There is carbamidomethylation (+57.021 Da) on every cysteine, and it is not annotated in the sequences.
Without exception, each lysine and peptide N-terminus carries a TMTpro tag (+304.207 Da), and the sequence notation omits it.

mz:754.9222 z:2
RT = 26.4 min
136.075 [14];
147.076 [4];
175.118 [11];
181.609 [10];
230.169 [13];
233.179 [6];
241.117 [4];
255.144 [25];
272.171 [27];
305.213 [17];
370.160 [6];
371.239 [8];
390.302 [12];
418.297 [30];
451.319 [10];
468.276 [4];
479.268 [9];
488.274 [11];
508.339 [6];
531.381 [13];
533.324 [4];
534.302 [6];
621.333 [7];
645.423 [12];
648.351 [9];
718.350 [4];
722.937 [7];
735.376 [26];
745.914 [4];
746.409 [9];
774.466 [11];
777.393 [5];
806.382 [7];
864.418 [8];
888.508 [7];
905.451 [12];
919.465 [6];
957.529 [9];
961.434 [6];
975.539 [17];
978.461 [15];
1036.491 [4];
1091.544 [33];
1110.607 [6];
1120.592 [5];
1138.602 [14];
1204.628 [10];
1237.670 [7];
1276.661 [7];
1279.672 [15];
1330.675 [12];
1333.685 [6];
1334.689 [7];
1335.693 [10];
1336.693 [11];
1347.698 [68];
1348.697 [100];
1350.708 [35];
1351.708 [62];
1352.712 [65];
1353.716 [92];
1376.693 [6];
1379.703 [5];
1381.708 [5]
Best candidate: LLNENSYVPR (firm, 99%)
PTMs: only the fixed ones
Monoisotopic mass: 1507.8319 Da
Mass error: -1.4 ppm
Share of listed intensity explained: 36%
Bond coverage: 9 of 9
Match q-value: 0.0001
Protein's organism: Homo sapiens
Peak annotations: 136.075 Y immonium; 175.118 y(1); 255.144 y(2)-NH3; 272.171 y(2); 305.213 cleaved tag; 371.239 y(3); 390.302 a(1); 418.297 b(1); 531.381 b(2); 534.302 y(4); 621.333 y(5); 645.423 b(3); 718.350 y(6)-NH3; 735.376 y(6); 745.914 precursor-H2O++; 746.409 precursor-NH3++; 774.466 b(4); 864.418 y(7); 888.508 b(5); 957.529 b(6)-H2O; 961.434 y(8)-NH3; 975.539 b(6); 978.461 y(8); 1091.544 y(9); 1110.607 a(7); 1120.592 b(7)-H2O; 1138.602 b(7); 1237.670 b(8)

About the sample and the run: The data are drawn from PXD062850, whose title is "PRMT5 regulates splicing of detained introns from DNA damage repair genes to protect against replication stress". The specimen is from Homo sapiens. Sample conditions: material: Merkel cell carcinoma cells. Proteins were subjected to digestion with trypsin. Mass spectrometer: Orbitrap Eclipse. Fragmentation method: HCD.